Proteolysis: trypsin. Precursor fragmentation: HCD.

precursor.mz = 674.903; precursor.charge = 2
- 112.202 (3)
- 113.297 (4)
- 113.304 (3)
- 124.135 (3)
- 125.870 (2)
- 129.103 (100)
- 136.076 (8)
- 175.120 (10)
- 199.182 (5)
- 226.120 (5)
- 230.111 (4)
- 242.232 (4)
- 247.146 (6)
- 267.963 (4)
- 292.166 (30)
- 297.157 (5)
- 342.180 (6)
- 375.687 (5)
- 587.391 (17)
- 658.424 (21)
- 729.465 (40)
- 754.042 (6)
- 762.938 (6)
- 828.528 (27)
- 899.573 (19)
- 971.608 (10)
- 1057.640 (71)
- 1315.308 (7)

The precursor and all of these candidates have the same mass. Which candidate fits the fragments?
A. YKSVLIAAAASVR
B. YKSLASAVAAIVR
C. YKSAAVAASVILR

C: YKSAAVAASVILR.

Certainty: 98%
Peak labels: y1 (175.120) | y5 (587.391) | y6 (658.424) | y7 (729.465) | y8 (828.528) | y9 (899.573) | y11 (1057.640) | b2 (292.166) | imm Y (136.076)